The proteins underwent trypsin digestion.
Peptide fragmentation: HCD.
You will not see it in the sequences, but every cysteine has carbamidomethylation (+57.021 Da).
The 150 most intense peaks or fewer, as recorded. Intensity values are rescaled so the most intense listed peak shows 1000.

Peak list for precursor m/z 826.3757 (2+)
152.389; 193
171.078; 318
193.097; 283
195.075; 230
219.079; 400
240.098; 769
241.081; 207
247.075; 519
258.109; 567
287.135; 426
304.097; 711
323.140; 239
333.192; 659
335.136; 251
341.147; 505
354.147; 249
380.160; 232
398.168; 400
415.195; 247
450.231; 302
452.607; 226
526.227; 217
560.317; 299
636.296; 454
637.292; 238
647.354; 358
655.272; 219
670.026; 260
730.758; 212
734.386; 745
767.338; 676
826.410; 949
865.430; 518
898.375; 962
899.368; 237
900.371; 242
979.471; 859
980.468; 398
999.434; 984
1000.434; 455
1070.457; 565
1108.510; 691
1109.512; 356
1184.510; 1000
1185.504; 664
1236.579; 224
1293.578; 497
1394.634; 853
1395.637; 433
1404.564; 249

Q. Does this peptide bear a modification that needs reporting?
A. Nope.

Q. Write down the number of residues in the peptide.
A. It has 14 residues.

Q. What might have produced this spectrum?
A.
1. EQTGQENMSSNLWK - 0.99

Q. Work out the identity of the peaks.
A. 219.08 is internal MS, 240.10 is b2-H2O, 241.08 is b2-NH3, 258.11 is b2, 287.14 is internal QTG, 333.19 is y2, 341.15 is b3-H2O, 398.17 is b4-H2O, 415.20 is internal QTGQ, 526.23 is b5-H2O, 560.32 is y4, 647.35 is y5, 655.27 is b6-H2O, 734.39 is y6, 865.43 is y7, 979.47 is y8, 980.47 is y8 M+1, 1108.51 is y9, 1109.51 is y9 M+1, 1236.58 is y10, 1293.58 is y11, 1394.63 is y12, 1395.64 is y12 M+1
Probable second peptide in the scan: DMGYNATMMADSTSR [z=2] - 247.08 is b2, 304.10 is b3, 450.23 is y4, 636.30 is y6, 767.34 is y7, 898.38 is y8, 1070.46 is y10, 1184.51 is y11